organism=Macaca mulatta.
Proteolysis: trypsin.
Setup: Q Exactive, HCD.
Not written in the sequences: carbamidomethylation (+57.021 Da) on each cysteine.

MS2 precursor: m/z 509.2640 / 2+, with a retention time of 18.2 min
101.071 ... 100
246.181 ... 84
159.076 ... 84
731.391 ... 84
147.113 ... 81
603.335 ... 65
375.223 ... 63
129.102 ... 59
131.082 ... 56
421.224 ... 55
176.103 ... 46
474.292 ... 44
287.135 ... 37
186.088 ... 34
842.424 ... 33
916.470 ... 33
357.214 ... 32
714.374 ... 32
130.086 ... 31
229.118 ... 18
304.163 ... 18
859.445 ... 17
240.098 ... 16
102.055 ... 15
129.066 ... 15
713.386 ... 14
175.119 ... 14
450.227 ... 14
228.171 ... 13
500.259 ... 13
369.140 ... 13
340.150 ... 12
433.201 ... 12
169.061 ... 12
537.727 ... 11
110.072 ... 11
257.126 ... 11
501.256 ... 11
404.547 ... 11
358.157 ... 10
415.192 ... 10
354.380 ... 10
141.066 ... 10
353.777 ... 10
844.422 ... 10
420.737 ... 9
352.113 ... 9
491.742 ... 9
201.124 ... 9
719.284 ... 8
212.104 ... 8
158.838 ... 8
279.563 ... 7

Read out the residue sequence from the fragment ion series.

The 2+ precursor at m/z 509.2640 corresponds to a neutral mass of 1016.513 Da.

y series, read from the C-terminus, starting from water plus a proton (19.018):
y1 147.113: +128.095 = K
y2 246.181: +99.068 = V
y3 375.223: +129.042 = E
y4 474.292: +99.069 = V
y5 603.335: +129.043 = E
y6 731.391: +128.056 = Q
y7 859.445: +128.054 = Q
y8 916.470: +57.025 = G
Last y ion to whole peptide (MH+): 101.05 = T

Take a proton (1.007) as the start and read the b series from the N-terminus:
b2 159.076: +158.069 = possibly A + S, or G + T
b3 287.135: +128.059 = Q
b4 415.192: +128.057 = Q

Record: peptide TGQQEVEVK, matched; mass 1016.514 Da, calculated.

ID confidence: very strong, 99%
Annotated peaks: 101.07 (Imm-Q); 102.06 (Imm-E); 129.10 (y1-H2O); 130.09 (y1-NH3); 131.08 (a2); 141.07 (b2-H2O); 147.11 (y1); 159.08 (b2); 186.09 (GQ internal); 201.12 (EV-CO internal); 228.17 (y2-H2O); 229.12 (EV internal); 246.18 (y2); 257.13 (QQ internal); 287.14 (b3); 340.15 (EVE-H2O internal); 357.21 (y3-H2O); 358.16 (EVE internal); 375.22 (y3); 415.19 (b4); 421.22 (y7-H2O 2+); 450.23 (y8-NH3 2+); 474.29 (y4); 500.26 (parent-H2O 2+); 603.34 (y5); 713.39 (y6-H2O); 731.39 (y6); 842.42 (y7-NH3); 859.45 (y7); 916.47 (y8)